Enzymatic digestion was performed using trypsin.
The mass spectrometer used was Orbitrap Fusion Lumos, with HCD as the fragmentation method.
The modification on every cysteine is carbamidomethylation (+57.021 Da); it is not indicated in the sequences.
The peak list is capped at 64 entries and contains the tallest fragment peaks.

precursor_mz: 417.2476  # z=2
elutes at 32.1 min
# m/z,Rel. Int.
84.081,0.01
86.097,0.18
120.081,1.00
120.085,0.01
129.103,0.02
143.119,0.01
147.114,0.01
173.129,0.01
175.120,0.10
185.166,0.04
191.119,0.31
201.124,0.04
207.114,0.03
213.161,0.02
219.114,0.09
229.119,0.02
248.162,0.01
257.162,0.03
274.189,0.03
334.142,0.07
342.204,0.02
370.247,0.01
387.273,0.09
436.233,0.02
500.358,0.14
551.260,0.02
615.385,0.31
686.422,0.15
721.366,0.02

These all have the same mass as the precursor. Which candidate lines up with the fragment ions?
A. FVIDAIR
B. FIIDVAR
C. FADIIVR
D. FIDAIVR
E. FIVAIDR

Selected: C, FADIIVR.

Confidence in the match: 99%
Annotated peaks: 86.097: imm. L/I, 120.081: imm. F, 175.120: y1, 185.166: internal IV-CO, 191.119: a2, 201.124: internal DI-CO, 213.161: internal IV, 219.114: b2, 229.119: internal DI, 257.162: y2-NH3, 274.189: y2, 334.142: b3, 342.204: internal DII, 370.247: y3-NH3, 387.273: y3, 500.358: y4, 615.385: y5, 686.422: y6